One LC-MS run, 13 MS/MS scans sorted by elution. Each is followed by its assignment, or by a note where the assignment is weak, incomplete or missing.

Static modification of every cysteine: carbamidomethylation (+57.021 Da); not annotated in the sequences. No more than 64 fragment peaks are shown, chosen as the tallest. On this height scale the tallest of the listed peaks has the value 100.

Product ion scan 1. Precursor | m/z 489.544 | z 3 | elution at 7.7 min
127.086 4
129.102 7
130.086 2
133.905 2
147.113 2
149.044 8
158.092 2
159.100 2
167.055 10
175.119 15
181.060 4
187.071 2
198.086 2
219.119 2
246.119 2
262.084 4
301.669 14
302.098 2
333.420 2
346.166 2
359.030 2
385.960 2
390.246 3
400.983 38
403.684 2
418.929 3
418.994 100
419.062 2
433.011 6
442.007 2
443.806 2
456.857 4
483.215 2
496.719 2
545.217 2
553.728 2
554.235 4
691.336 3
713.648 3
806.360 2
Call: NM(ox)VNGEDGEDSKR
Conf.: fairly confident
Mods: oxidation on M2
Elemental formula: C55H91N19O26S
Calculated mass: 1465.6103 Da
Backbone bonds with an ion: 6 of 12
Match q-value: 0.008
Assigned peaks:
127.086 4 ?
129.102 7 ?
130.086 2 ?
133.905 2 ?
147.113 2 ?
149.044 8 ?
158.092 2 y1-17
159.100 2 ?
167.055 10 ?
175.119 15 y1
181.060 4 ?
187.071 2 ?
198.086 2 b2-64
219.119 2 ?
246.119 2 ?
262.084 4 b2
301.669 14 ?
302.098 2 ?
333.420 2 ?
346.166 2 y6^2+
359.030 2 ?
385.960 2 ?
390.246 3 y3
400.983 38 ?
403.684 2 y7^2+
418.929 3 ?
418.994 100 ?
419.062 2 ?
433.011 6 ?
442.007 2 ?
443.806 2 ?
456.857 4 ?
483.215 2 ?
496.719 2 y9^2+
545.217 2 y10-17^2+
553.728 2 ?
554.235 4 ?
691.336 3 y6
713.648 3 ?
806.360 2 y7

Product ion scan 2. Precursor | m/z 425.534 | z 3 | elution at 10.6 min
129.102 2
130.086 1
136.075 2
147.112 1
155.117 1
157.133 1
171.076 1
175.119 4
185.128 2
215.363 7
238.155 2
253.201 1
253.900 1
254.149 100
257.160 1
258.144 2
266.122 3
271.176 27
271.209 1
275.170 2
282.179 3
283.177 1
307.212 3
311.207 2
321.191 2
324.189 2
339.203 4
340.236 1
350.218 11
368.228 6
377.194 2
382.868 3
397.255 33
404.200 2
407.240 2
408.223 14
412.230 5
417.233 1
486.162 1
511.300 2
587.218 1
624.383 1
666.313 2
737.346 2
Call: M(ox)PDGSM(ox)LVHQK
Conf.: fairly confident
Mods: oxidation on M1 and oxidation on M6
Elemental formula: C52H87N15O18S2
Calculated mass: 1273.5795 Da
Backbone bonds with an ion: 5 of 10
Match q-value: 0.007
Assigned peaks:
129.102 2 y1-18
130.086 1 y1-17
136.075 2 ?
147.112 1 y1
155.117 1 ?
157.133 1 ?
171.076 1 ?
175.119 4 ?
185.128 2 ?
215.363 7 ?
238.155 2 ?
253.201 1 ?
253.900 1 ?
254.149 100 ?
257.160 1 y2-18
258.144 2 y2-17
266.122 3 ?
271.176 27 ?
271.209 1 ?
275.170 2 y2
282.179 3 ?
283.177 1 ?
307.212 3 ?
311.207 2 ?
321.191 2 ?
324.189 2 ?
339.203 4 ?
340.236 1 ?
350.218 11 ?
368.228 6 ?
377.194 2 ?
382.868 3 ?
397.255 33 ?
404.200 2 precursor-64^3+
407.240 2 ?
408.223 14 ?
412.230 5 y3
417.233 1 ?
486.162 1 b5-18
511.300 2 y4
587.218 1 ?
624.383 1 y5
666.313 2 ?
737.346 2 ?

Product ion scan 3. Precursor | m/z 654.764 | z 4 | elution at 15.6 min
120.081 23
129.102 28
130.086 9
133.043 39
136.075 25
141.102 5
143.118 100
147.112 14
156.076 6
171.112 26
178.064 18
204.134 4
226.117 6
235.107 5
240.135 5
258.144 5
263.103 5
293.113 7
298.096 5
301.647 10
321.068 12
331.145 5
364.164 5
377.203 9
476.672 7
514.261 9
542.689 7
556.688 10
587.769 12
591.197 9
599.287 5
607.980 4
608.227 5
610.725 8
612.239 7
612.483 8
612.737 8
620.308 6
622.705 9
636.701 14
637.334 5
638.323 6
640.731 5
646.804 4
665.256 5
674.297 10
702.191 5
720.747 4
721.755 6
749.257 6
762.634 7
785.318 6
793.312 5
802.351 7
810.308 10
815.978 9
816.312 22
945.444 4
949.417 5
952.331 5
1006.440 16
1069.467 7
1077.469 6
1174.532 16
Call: AVCCEDHIHCCPAGFQCHTEK
Conf.: confident
Mods: only the fixed ones
Elemental formula: C105H158N34O35S5
Calculated mass: 2615.0232 Da
Backbone bonds with an ion: 11 of 20
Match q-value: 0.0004
Assigned peaks:
120.081 23 imm(F)
129.102 28 y1-18
130.086 9 y1-17
133.043 39 imm(C(cam))
136.075 25 ?
141.102 5 ?
143.118 100 a2
147.112 14 y1
156.076 6 ?
171.112 26 b2
178.064 18 ?
204.134 4 ?
226.117 6 int(PAG)
235.107 5 ?
240.135 5 ?
258.144 5 y2-18
263.103 5 ?
293.113 7 ?
298.096 5 int(HC)
301.647 10 ?
321.068 12 int(CC)
331.145 5 b3
364.164 5 ?
377.203 9 y3
476.672 7 ?
514.261 9 y4
542.689 7 ?
556.688 10 ?
587.769 12 y10^2+
591.197 9 ?
599.287 5 ?
607.980 4 ?
608.227 5 ?
610.725 8 ?
612.239 7 y19^4+
612.483 8 ?
612.737 8 ?
620.308 6 ?
622.705 9 ?
636.701 14 ?
637.334 5 ?
638.323 6 ?
640.731 5 ?
646.804 4 ?
665.256 5 ?
674.297 10 y5
702.191 5 ?
720.747 4 ?
721.755 6 b11^2+
749.257 6 ?
762.634 7 y18^3+
785.318 6 y6-17
793.312 5 ?
802.351 7 y6
810.308 10 ?
815.978 9 y19^3+
816.312 22 y19^3+ 13C
945.444 4 ?
949.417 5 y7
952.331 5 ?
1006.440 16 y8
1069.467 7 ?
1077.469 6 y9
1174.532 16 y10

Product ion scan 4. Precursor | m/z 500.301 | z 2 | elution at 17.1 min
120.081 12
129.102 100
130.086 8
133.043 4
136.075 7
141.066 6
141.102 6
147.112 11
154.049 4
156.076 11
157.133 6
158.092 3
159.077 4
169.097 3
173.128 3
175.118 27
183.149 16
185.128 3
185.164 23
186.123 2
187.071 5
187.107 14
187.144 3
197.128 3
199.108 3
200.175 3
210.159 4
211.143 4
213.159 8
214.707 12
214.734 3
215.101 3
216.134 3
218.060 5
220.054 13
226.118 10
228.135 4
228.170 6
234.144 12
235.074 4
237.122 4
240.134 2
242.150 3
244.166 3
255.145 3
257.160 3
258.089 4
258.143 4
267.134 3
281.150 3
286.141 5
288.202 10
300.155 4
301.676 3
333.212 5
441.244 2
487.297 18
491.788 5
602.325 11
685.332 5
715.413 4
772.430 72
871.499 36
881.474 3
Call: KVGIDNVVR
Conf.: confident
Mods: none
Elemental formula: C43H78N14O13
Calculated mass: 998.5873 Da
Backbone bonds with an ion: 6 of 8
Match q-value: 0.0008
Assigned peaks:
120.081 12 ?
129.102 100 ?
130.086 8 ?
133.043 4 ?
136.075 7 ?
141.066 6 ?
141.102 6 ?
147.112 11 ?
154.049 4 ?
156.076 11 ?
157.133 6 ?
158.092 3 y1-17
159.077 4 ?
169.097 3 ?
173.128 3 ?
175.118 27 y1
183.149 16 ?
185.128 3 ?
185.164 23 ?
186.123 2 ?
187.071 5 ?
187.107 14 ?
187.144 3 ?
197.128 3 ?
199.108 3 ?
200.175 3 a2
210.159 4 b2-18
211.143 4 b2-17
213.159 8 ?
214.707 12 ?
214.734 3 ?
215.101 3 ?
216.134 3 ?
218.060 5 ?
220.054 13 ?
226.118 10 ?
228.135 4 ?
228.170 6 b2
234.144 12 ?
235.074 4 ?
237.122 4 ?
240.134 2 ?
242.150 3 ?
244.166 3 ?
255.145 3 ?
257.160 3 y2-17
258.089 4 ?
258.143 4 ?
267.134 3 ?
281.150 3 ?
286.141 5 int(GID)
288.202 10 ?
300.155 4 ?
301.676 3 ?
333.212 5 ?
441.244 2 ?
487.297 18 y4
491.788 5 precursor-17^2+
602.325 11 y5
685.332 5 ?
715.413 4 y6
772.430 72 y7
871.499 36 y8
881.474 3 ?

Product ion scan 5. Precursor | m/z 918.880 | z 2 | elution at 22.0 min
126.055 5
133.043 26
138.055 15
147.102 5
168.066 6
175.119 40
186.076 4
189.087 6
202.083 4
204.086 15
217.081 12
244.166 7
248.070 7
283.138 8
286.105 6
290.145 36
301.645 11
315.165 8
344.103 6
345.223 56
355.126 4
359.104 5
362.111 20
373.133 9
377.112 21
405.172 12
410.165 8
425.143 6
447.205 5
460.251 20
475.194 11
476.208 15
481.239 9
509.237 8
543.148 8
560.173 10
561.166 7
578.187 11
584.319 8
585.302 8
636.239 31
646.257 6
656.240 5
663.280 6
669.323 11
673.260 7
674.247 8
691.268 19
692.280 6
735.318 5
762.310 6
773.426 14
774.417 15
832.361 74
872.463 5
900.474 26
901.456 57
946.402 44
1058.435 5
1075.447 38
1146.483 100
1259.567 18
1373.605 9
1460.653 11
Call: SECSNIAENPVCADDR
Conf.: confident
Mods: only the fixed ones
Elemental formula: C70H113N23O31S2
Calculated mass: 1835.7414 Da
Backbone bonds with an ion: 13 of 15
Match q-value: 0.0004
Assigned peaks:
126.055 5 ?
133.043 26 imm(C(cam))
138.055 15 ?
147.102 5 ?
168.066 6 ?
175.119 40 y1
186.076 4 ?
189.087 6 a2
202.083 4 int(SN)
204.086 15 ?
217.081 12 b2
244.166 7 ?
248.070 7 int(CS)
283.138 8 ?
286.105 6 ?
290.145 36 y2
301.645 11 ?
315.165 8 int(SNI)
344.103 6 int(CSN-18)
345.223 56 ?
355.126 4 ?
359.104 5 b3-18
362.111 20 int(CSN)
373.133 9 ?
377.112 21 b3
405.172 12 y3
410.165 8 ?
425.143 6 ?
447.205 5 ?
460.251 20 ?
475.194 11 int(CSNI)
476.208 15 y4
481.239 9 ?
509.237 8 ?
543.148 8 ?
560.173 10 b5-18
561.166 7 b5-17
578.187 11 b5
584.319 8 ?
585.302 8 ?
636.239 31 y5
646.257 6 ?
656.240 5 ?
663.280 6 a6
669.323 11 ?
673.260 7 b6-18
674.247 8 b6-17
691.268 19 b6
692.280 6 ?
735.318 5 ?
762.310 6 b7
773.426 14 ?
774.417 15 ?
832.361 74 y7
872.463 5 ?
900.474 26 ?
901.456 57 ?
946.402 44 y8
1058.435 5 ?
1075.447 38 y9
1146.483 100 y10
1259.567 18 y11
1373.605 9 y12
1460.653 11 y13

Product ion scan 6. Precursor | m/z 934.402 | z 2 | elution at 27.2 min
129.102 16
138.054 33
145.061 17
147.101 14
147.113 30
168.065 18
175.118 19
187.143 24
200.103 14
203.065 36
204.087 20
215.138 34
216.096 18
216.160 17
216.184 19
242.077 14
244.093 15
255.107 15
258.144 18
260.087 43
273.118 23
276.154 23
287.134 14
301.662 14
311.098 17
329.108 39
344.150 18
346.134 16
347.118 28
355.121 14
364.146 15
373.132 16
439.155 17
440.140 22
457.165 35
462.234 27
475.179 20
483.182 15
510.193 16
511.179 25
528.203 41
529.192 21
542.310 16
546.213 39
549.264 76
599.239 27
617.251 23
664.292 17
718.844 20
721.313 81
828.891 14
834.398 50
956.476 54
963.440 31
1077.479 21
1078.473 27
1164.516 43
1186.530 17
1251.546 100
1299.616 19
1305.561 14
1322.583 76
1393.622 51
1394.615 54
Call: SDGSQAASSNELGDSWEK
Conf.: confident
Mods: none
Elemental formula: C75H114N22O34
Calculated mass: 1866.7868 Da
Backbone bonds with an ion: 16 of 17
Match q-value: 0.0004
Assigned peaks:
129.102 16 y1-18
138.054 33 ?
145.061 17 int(GS)
147.101 14 ?
147.113 30 y1
168.065 18 ?
175.118 19 ?
187.143 24 ?
200.103 14 int(QA)
203.065 36 b2
204.087 20 ?
215.138 34 ?
216.096 18 int(SQ)
216.160 17 ?
216.184 19 ?
242.077 14 b3-18
244.093 15 int(NE)
255.107 15 int(GSQ-18)
258.144 18 y2-18
260.087 43 b3
273.118 23 int(GSQ)
276.154 23 y2
287.134 14 int(SQA)
301.662 14 ?
311.098 17 ?
329.108 39 b4-18
344.150 18 ?
346.134 16 ?
347.118 28 b4
355.121 14 ?
364.146 15 ?
373.132 16 ?
439.155 17 ?
440.140 22 ?
457.165 35 b5-18
462.234 27 y3
475.179 20 b5
483.182 15 ?
510.193 16 ?
511.179 25 ?
528.203 41 b6-18
529.192 21 b6-17
542.310 16 ?
546.213 39 b6
549.264 76 y4
599.239 27 b7-18
617.251 23 b7
664.292 17 y5
718.844 20 ?
721.313 81 y6
828.891 14 ?
834.398 50 y7
956.476 54 ?
963.440 31 y8
1077.479 21 y9
1078.473 27 y9 13C
1164.516 43 y10
1186.530 17 ?
1251.546 100 y11
1299.616 19 ?
1305.561 14 y12-17
1322.583 76 y12
1393.622 51 y13
1394.615 54 y13 13C

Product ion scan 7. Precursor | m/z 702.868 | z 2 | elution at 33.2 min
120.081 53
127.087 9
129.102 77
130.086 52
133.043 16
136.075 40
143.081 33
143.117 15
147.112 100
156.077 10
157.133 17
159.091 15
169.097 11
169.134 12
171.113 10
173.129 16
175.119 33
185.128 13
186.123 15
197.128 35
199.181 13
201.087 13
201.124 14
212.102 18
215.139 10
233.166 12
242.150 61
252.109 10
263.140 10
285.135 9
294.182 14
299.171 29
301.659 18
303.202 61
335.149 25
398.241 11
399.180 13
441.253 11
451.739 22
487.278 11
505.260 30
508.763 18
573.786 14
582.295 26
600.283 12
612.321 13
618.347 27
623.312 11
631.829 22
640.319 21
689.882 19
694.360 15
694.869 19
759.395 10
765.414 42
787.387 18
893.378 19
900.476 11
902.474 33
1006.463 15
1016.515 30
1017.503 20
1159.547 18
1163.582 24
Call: AAVFNHFISDGVK
Conf.: confident
Mods: none
Elemental formula: C65H97N17O18
Calculated mass: 1403.7197 Da
Backbone bonds with an ion: 10 of 12
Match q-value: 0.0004
Assigned peaks:
120.081 53 imm(F)
127.087 9 ?
129.102 77 y1-18
130.086 52 y1-17
133.043 16 ?
136.075 40 ?
143.081 33 b2
143.117 15 int(AV-28)
147.112 100 y1
156.077 10 ?
157.133 17 ?
159.091 15 ?
169.097 11 ?
169.134 12 ?
171.113 10 int(AV)
173.129 16 int(IS-28)
175.119 33 ?
185.128 13 ?
186.123 15 ?
197.128 35 ?
199.181 13 ?
201.087 13 ?
201.124 14 int(IS)
212.102 18 ?
215.139 10 ?
233.166 12 ?
242.150 61 b3
252.109 10 int(NH)
263.140 10 ?
285.135 9 int(HF)
294.182 14 ?
299.171 29 ?
301.659 18 ?
303.202 61 y3
335.149 25 ?
398.241 11 ?
399.180 13 int(FNH)
441.253 11 ?
451.739 22 y8^2+
487.278 11 ?
505.260 30 y5
508.763 18 y9^2+
573.786 14 y10-17^2+
582.295 26 y10^2+
600.283 12 ?
612.321 13 a6
618.347 27 y6
623.312 11 y11-17^2+
631.829 22 y11^2+
640.319 21 b6
689.882 19 ?
694.360 15 ?
694.869 19 ?
759.395 10 a7
765.414 42 y7
787.387 18 b7
893.378 19 ?
900.476 11 b8
902.474 33 y8
1006.463 15 ?
1016.515 30 y9
1017.503 20 ?
1159.547 18 b11
1163.582 24 y10

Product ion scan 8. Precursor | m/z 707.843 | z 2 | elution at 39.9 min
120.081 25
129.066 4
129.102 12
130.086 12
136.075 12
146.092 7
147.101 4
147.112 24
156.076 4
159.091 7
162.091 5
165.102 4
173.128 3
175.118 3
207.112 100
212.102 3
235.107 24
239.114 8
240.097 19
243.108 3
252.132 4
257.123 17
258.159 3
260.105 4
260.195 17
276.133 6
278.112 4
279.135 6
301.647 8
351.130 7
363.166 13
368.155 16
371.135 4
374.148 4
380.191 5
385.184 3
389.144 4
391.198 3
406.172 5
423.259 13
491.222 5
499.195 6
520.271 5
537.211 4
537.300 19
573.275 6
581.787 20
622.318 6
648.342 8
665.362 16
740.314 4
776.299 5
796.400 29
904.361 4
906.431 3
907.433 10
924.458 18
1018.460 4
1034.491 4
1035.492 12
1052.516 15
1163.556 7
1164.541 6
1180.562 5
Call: SFQQQMQNYLK
Conf.: confident
Mods: none
Elemental formula: C62H95N17O19S
Calculated mass: 1413.6711 Da
Backbone bonds with an ion: 9 of 10
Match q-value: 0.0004
Assigned peaks:
120.081 25 imm(F)
129.066 4 ?
129.102 12 y1-18
130.086 12 y1-17
136.075 12 imm(Y)
146.092 7 ?
147.101 4 ?
147.112 24 y1
156.076 4 ?
159.091 7 ?
162.091 5 ?
165.102 4 ?
173.128 3 ?
175.118 3 ?
207.112 100 a2
212.102 3 ?
235.107 24 b2
239.114 8 ?
240.097 19 ?
243.108 3 int(QN)
252.132 4 ?
257.123 17 int(QQ)
258.159 3 ?
260.105 4 int(QM)
260.195 17 y2
276.133 6 int(FQ)
278.112 4 int(NY)
279.135 6 ?
301.647 8 ?
351.130 7 ?
363.166 13 b3
368.155 16 ?
371.135 4 ?
374.148 4 int(MQN)
380.191 5 ?
385.184 3 int(QQQ)
389.144 4 ?
391.198 3 int(NYL)
406.172 5 int(QNY)
423.259 13 y3
491.222 5 b4
499.195 6 ?
520.271 5 y4-17
537.211 4 int(MQNY)
537.300 19 y4
573.275 6 ?
581.787 20 ?
622.318 6 ?
648.342 8 ?
665.362 16 y5
740.314 4 ?
776.299 5 ?
796.400 29 y6
904.361 4 ?
906.431 3 ?
907.433 10 y7-17
924.458 18 y7
1018.460 4 ?
1034.491 4 ?
1035.492 12 y8-17
1052.516 15 y8
1163.556 7 y9-17
1164.541 6 ?
1180.562 5 ?

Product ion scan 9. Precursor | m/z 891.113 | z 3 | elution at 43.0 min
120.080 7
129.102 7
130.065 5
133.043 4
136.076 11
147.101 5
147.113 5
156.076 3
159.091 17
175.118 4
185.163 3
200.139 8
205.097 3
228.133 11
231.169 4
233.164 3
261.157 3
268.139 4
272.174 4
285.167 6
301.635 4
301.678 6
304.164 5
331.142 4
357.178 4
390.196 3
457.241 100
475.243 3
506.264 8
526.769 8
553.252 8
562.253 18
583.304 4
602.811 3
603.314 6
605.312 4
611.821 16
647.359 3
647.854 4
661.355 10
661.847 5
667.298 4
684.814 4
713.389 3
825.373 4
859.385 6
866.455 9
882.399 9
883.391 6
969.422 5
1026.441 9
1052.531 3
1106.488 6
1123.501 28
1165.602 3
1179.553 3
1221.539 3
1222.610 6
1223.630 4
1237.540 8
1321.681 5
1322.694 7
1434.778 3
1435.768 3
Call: QRPGQGLEWIGVINPGSGGTNYNEK
Conf.: confident
Mods: none
Elemental formula: C116H179N35O38
Calculated mass: 2670.3150 Da
Backbone bonds with an ion: 16 of 24
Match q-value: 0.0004
Assigned peaks:
120.080 7 ?
129.102 7 y1-18
130.065 5 ?
133.043 4 ?
136.076 11 imm(Y)
147.101 5 ?
147.113 5 y1
156.076 3 ?
159.091 17 imm(W)
175.118 4 ?
185.163 3 ?
200.139 8 int(IN-28)
205.097 3 ?
228.133 11 int(IN)
231.169 4 ?
233.164 3 ?
261.157 3 ?
268.139 4 b2-17
272.174 4 ?
285.167 6 b2
301.635 4 ?
301.678 6 ?
304.164 5 ?
331.142 4 ?
357.178 4 ?
390.196 3 y3
457.241 100 ?
475.243 3 ?
506.264 8 ?
526.769 8 b9^2+
553.252 8 y4
562.253 18 y11^2+
583.304 4 b10^2+
602.811 3 b11-18^2+
603.314 6 b11-17^2+
605.312 4 ?
611.821 16 b11^2+
647.359 3 ?
647.854 4 ?
661.355 10 b12^2+
661.847 5 ?
667.298 4 y5
684.814 4 ?
713.389 3 ?
825.373 4 y7
859.385 6 ?
866.455 9 b8
882.399 9 y8
883.391 6 ?
969.422 5 y9
1026.441 9 y10
1052.531 3 b9
1106.488 6 y11-17
1123.501 28 y11
1165.602 3 b10
1179.553 3 ?
1221.539 3 ?
1222.610 6 b11
1223.630 4 ?
1237.540 8 y12
1321.681 5 b12
1322.694 7 b12 13C
1434.778 3 b13
1435.768 3 ?

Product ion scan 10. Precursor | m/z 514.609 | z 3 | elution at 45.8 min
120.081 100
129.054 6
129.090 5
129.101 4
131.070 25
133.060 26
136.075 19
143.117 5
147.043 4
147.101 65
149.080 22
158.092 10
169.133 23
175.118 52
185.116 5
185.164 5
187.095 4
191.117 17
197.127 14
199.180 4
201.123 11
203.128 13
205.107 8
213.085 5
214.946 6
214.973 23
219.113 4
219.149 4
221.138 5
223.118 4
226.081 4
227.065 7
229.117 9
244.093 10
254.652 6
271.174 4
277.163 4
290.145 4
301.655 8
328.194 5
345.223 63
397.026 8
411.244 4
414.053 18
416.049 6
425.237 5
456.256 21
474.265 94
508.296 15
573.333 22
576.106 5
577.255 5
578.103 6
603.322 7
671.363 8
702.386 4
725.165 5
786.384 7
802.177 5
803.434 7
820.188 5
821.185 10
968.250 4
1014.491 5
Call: AFPVLDIDYPHVR
Conf.: confident
Mods: none
Elemental formula: C73H108N18O19
Calculated mass: 1540.8038 Da
Backbone bonds with an ion: 7 of 12
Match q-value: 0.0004
Assigned peaks:
120.081 100 imm(F)
129.054 6 ?
129.090 5 ?
129.101 4 ?
131.070 25 ?
133.060 26 ?
136.075 19 imm(Y)
143.117 5 ?
147.043 4 ?
147.101 65 ?
149.080 22 ?
158.092 10 y1-17
169.133 23 ?
175.118 52 y1
185.116 5 ?
185.164 5 ?
187.095 4 ?
191.117 17 a2
197.127 14 ?
199.180 4 ?
201.123 11 ?
203.128 13 ?
205.107 8 ?
213.085 5 ?
214.946 6 ?
214.973 23 ?
219.113 4 b2
219.149 4 ?
221.138 5 ?
223.118 4 ?
226.081 4 ?
227.065 7 ?
229.117 9 ?
244.093 10 ?
254.652 6 y4^2+
271.174 4 ?
277.163 4 ?
290.145 4 ?
301.655 8 ?
328.194 5 ?
345.223 63 ?
397.026 8 ?
411.244 4 y3
414.053 18 ?
416.049 6 ?
425.237 5 int(PVLD)
456.256 21 ?
474.265 94 ?
508.296 15 y4
573.333 22 ?
576.106 5 ?
577.255 5 ?
578.103 6 ?
603.322 7 ?
671.363 8 y5
702.386 4 ?
725.165 5 ?
786.384 7 y6
802.177 5 ?
803.434 7 ?
820.188 5 ?
821.185 10 ?
968.250 4 ?
1014.491 5 y8

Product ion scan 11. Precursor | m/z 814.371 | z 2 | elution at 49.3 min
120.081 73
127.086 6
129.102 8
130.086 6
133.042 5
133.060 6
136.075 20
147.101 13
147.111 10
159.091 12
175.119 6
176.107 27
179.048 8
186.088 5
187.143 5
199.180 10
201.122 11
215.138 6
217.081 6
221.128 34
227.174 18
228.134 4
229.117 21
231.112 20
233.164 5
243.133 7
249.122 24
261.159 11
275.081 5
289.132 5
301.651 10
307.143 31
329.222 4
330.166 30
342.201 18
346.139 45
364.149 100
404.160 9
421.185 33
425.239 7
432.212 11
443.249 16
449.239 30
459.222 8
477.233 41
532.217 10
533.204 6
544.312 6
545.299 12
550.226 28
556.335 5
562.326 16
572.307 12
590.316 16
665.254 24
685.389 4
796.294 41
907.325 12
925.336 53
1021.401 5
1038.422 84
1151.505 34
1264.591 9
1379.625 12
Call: FTDLLLEMDENCK
Conf.: confident
Mods: only the fixed ones
Elemental formula: C69H110N16O25S2
Calculated mass: 1626.7269 Da
Backbone bonds with an ion: 11 of 12
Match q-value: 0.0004
Assigned peaks:
120.081 73 imm(F)
127.086 6 ?
129.102 8 y1-18
130.086 6 y1-17
133.042 5 imm(C(cam))
133.060 6 ?
136.075 20 ?
147.101 13 ?
147.111 10 y1
159.091 12 ?
175.119 6 ?
176.107 27 ?
179.048 8 ?
186.088 5 ?
187.143 5 ?
199.180 10 int(LL-28)
201.122 11 int(DL-28)
215.138 6 int(LE-28)
217.081 6 int(TD)
221.128 34 a2
227.174 18 int(LL)
228.134 4 ?
229.117 21 int(DL)
231.112 20 b2-18
233.164 5 ?
243.133 7 int(LE)
249.122 24 b2
261.159 11 ?
275.081 5 int(NC)
289.132 5 y2-18
301.651 10 ?
307.143 31 y2
329.222 4 ?
330.166 30 int(TDL)
342.201 18 int(DLL)
346.139 45 b3-18
364.149 100 b3
404.160 9 y3-17
421.185 33 y3
425.239 7 ?
432.212 11 ?
443.249 16 int(TDLL)
449.239 30 a4
459.222 8 b4-18
477.233 41 b4
532.217 10 y4-18
533.204 6 y4-17
544.312 6 ?
545.299 12 ?
550.226 28 y4
556.335 5 ?
562.326 16 a5
572.307 12 b5-18
590.316 16 b5
665.254 24 y5
685.389 4 b6-18
796.294 41 y6
907.325 12 y7-18
925.336 53 y7
1021.401 5 y8-17
1038.422 84 y8
1151.505 34 y9
1264.591 9 y10
1379.625 12 y11

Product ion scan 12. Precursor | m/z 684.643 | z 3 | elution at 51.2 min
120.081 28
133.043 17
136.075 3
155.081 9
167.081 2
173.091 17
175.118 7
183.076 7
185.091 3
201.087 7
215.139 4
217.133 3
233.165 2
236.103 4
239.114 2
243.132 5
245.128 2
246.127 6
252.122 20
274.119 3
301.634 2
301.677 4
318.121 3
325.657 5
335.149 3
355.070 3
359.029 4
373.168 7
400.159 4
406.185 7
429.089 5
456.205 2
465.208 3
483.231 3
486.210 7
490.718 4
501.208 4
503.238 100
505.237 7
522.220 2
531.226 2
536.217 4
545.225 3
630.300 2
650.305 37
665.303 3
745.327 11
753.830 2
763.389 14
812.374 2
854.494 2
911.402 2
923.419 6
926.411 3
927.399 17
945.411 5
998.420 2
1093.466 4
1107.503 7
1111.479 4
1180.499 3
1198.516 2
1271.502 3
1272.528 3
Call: EAPFTHFDPSCLFPACR
Conf.: confident
Mods: only the fixed ones
Elemental formula: C92H130N24O26S2
Calculated mass: 2050.9030 Da
Backbone bonds with an ion: 10 of 16
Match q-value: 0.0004
Assigned peaks:
120.081 28 imm(F)
133.043 17 imm(C(cam))
136.075 3 ?
155.081 9 ?
167.081 2 int(PS-18)
173.091 17 a2
175.118 7 y1
183.076 7 b2-18
185.091 3 int(PS)
201.087 7 b2
215.139 4 ?
217.133 3 int(PF-28)
233.165 2 ?
236.103 4 ?
239.114 2 int(TH)
243.132 5 ?
245.128 2 int(PF)
246.127 6 int(CL-28)
252.122 20 y4^2+
274.119 3 int(CL)
301.634 2 ?
301.677 4 ?
318.121 3 y2-17
325.657 5 y5^2+
335.149 3 y2
355.070 3 ?
359.029 4 ?
373.168 7 ?
400.159 4 int(HFD)
406.185 7 y3
429.089 5 ?
456.205 2 ?
465.208 3 ?
483.231 3 int(PFTH)
486.210 7 y4-17
490.718 4 ?
501.208 4 int(THFD)
503.238 100 y4
505.237 7 ?
522.220 2 ?
531.226 2 ?
536.217 4 ?
545.225 3 ?
630.300 2 int(PFTHF)
650.305 37 y5
665.303 3 b6-18
745.327 11 int(PFTHFD)
753.830 2 y12^2+
763.389 14 y6
812.374 2 b7-18
854.494 2 ?
911.402 2 ?
923.419 6 y7
926.411 3 y15^2+
927.399 17 b8-18
945.411 5 b8
998.420 2 ?
1093.466 4 ?
1107.503 7 y9
1111.479 4 b10-18
1180.499 3 ?
1198.516 2 ?
1271.502 3 b11-18
1272.528 3 ?

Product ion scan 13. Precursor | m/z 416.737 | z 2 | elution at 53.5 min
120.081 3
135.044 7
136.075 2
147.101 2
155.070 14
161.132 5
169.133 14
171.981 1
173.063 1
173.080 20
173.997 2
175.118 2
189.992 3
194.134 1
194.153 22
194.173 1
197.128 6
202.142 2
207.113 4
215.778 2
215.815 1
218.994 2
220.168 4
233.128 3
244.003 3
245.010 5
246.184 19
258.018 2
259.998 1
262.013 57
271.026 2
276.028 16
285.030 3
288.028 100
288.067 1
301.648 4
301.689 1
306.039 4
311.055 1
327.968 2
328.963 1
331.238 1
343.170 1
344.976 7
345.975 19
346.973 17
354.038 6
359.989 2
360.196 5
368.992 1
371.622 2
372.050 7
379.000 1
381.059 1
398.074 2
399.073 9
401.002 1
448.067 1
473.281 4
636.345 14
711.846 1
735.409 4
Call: VYPIANR
Conf.: tentative
Runners-up: VPYIANR [doubtful]
These differ by one swap of neighbours.
Assigned peaks (first sequence):
120.081 3 ?
135.044 7 ?
136.075 2 imm(Y)
147.101 2 ?
155.070 14 ?
161.132 5 ?
169.133 14 ?
171.981 1 ?
173.063 1 ?
173.080 20 ?
173.997 2 ?
175.118 2 y1
189.992 3 ?
194.134 1 ?
194.153 22 ?
194.173 1 ?
197.128 6 ?
202.142 2 ?
207.113 4 ?
215.778 2 ?
215.815 1 ?
218.994 2 ?
220.168 4 ?
233.128 3 ?
244.003 3 ?
245.010 5 ?
246.184 19 ?
258.018 2 ?
259.998 1 ?
262.013 57 ?
271.026 2 ?
276.028 16 ?
285.030 3 ?
288.028 100 ?
288.067 1 ?
301.648 4 ?
301.689 1 ?
306.039 4 ?
311.055 1 ?
327.968 2 ?
328.963 1 ?
331.238 1 ?
343.170 1 y3-17
344.976 7 ?
345.975 19 ?
346.973 17 ?
354.038 6 ?
359.989 2 ?
360.196 5 b3
368.992 1 ?
371.622 2 ?
372.050 7 ?
379.000 1 ?
381.059 1 ?
398.074 2 ?
399.073 9 ?
401.002 1 ?
448.067 1 ?
473.281 4 b4
636.345 14 ?
711.846 1 ?
735.409 4 ?

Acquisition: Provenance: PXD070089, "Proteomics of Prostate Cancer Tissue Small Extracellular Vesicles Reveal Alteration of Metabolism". Biological source: Mus musculus. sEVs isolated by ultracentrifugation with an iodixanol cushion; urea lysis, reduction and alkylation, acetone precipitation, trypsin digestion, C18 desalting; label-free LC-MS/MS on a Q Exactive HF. Experimental condition: material: prostate tissue small extracellular vesicles; extract: ultracentrifugation with iodixanol density cushion. Enzymatic digestion was performed using trypsin. Acquisition details: instrument Q Exactive HF, fragmentation HCD.